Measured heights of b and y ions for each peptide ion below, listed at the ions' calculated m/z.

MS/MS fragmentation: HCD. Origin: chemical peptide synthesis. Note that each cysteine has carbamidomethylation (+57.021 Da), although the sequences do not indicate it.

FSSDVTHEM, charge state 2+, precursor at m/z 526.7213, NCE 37
150.06	9	y1+
235.11	29	b2+
416.16	100	y3+
437.17	3	b4+
517.21	47	y4+
616.28	19	y5+
731.30	13	y6+
818.33	33	y7+
905.37	31	y8+

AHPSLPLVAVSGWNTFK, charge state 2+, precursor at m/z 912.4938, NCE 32
147.11	2	y1+
209.10	100	b2+
294.18	4	y2+
306.16	2	b3+
393.19	7	b4+
395.23	5	y3+
408.24	1	b8++
443.76	1	b9++
506.27	7	b5+
509.27	5	y4+
603.32	1	b6+
659.86	3	y12++
695.35	3	y5+
716.41	1	b7+
752.37	8	y6+
808.45	2	y15++
815.48	2	b8+
839.40	17	y7+
876.98	1	y16++
886.51	2	b9+
938.47	8	y8+
985.58	1	b10+
1009.51	16	y9+
1072.61	1	b11+
1108.58	8	y10+
1129.64	1	b12+
1221.66	3	y11+
1315.72	1	b13+
1318.72	33	y12+
1431.80	3	y13+
1518.83	3	y14+
1530.81	1	b15+
1615.88	20	y15+

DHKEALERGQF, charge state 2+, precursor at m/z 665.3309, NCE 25
166.09	20	y1+
253.09	37	b2+
381.19	12	b3+
490.25	4	b8++
507.27	5	y4+
510.23	9	b4+
539.29	15	y9++
581.27	5	b5+
582.79	23	b10++
607.82	100	y10++
636.31	6	y5+
694.35	3	b6+
749.39	9	y6+
820.43	16	y7+
823.39	3	b7+
949.47	31	y8+
1036.52	2	b9+
1077.57	23	y9+

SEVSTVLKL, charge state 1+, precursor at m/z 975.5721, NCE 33
132.10	7	y1+
217.08	91	b2+
260.20	60	y2+
316.15	100	b3+
373.28	35	y3+
403.18	13	b4+
504.23	22	b5+
603.30	20	b6+
660.43	11	y6+

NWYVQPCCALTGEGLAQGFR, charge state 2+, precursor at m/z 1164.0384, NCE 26
175.12	2	y1+
301.13	33	b2+
379.21	6	y3+
464.19	61	b3+
507.27	4	y4+
563.26	23	b4+
578.30	6	y5+
691.32	9	b5+
748.41	9	y7+
818.88	24	y15++
882.91	6	y16++
934.47	15	y9+
1013.98	5	y18++
1035.52	15	y10+
1148.61	6	y11+
1219.64	5	y12+
1292.56	2	b10+
1379.67	2	y13+
1539.70	2	y14+
1636.76	100	y15+
1764.82	19	y16+
1863.88	8	y17+

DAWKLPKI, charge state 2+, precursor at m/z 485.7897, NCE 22
132.10	49	y1+
187.07	55	b2+
260.20	19	y2+
357.25	47	y3+
373.15	32	b3+
392.76	100	y6++
420.24	59	b7++
428.28	63	y7++
470.33	37	y4+
501.25	20	b4+
598.43	59	y5+
614.33	66	b5+
711.38	19	b6+
784.51	53	y6+
839.48	34	b7+

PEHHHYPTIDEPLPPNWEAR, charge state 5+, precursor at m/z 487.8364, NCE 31
175.12	22	y1+
227.10	8	b2+
246.16	54	y2+
319.64	2	b5++
364.16	3	b3+
375.20	30	y3+
386.69	20	y6++
401.17	25	b6++
409.86	2	b10+++
435.22	100	y7++
449.70	8	b7++
500.23	30	b8++
501.22	16	b4+
540.29	2	y9++
556.77	6	b9++
561.28	30	y4+
614.28	62	b10++
638.28	18	b5+
675.32	16	y5+
678.80	42	b11++
727.33	10	b12++
772.37	41	y6+
783.87	6	b13++
801.34	31	b6+
869.43	32	y7+